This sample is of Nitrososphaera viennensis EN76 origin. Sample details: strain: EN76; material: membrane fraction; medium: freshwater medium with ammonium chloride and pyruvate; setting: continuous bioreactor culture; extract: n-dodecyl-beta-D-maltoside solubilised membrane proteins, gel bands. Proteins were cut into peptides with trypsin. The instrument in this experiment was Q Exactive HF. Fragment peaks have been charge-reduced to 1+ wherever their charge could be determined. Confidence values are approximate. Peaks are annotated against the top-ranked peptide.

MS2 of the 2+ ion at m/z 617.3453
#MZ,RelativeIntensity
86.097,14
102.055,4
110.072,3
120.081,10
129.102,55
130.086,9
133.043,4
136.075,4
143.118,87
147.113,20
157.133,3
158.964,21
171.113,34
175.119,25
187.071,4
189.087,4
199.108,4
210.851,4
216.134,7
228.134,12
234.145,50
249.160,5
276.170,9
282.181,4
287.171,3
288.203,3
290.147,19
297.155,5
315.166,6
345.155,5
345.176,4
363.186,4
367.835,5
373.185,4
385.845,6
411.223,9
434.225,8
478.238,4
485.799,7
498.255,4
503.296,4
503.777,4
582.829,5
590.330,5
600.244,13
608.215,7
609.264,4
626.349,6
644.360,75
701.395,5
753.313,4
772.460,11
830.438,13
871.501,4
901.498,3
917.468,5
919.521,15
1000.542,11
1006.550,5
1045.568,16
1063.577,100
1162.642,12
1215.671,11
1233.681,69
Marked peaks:
  147.113 y1 +K
  234.145 y2 +S
  363.186 y3 +E
  434.225 y4 +A
  644.360 y6 +PL
  772.460 y7 +K
  919.521 y8 +F
  1006.550 y9 +S
  503.777 y9^2
  1063.577 y10 +G
  1162.642 y11 +V
  171.113 b2 +AV
  228.134 b3 +G
  315.166 b4 +S
  590.330 b6 +FK
  871.501 b9 +PLA
  1000.542 b10 +E
  129.102 y1-H2O
  130.086 y1-NH3
  216.134 y2-H2O
  345.176 y3-H2O
  626.349 y6-H2O
  1045.568 y10-H2O
  297.155 b4-H2O
  143.118 a2
  287.171 a4
  1233.681 precursor
  276.170 int(FK)
  282.181 int(PLA)
  411.223 int(PLAE)
  498.255 int(PLAES)
  86.097 immonium L/I
  102.055 immonium E
  120.081 immonium F
Suggested sequence: AVGSFKPLAESK
Reliability: very strong
Mods: none | Mass error: -0.4 ppm | Explained intensity: 77% | Backbone bonds with an ion: 10 of 11 | Protein: histidine kinase (NVIE_021310, A0A060HLN9) | Protein's organism: Nitrososphaera viennensis | Observed mass: 1232.676 Da | Residues the ladder does not order: P7-L8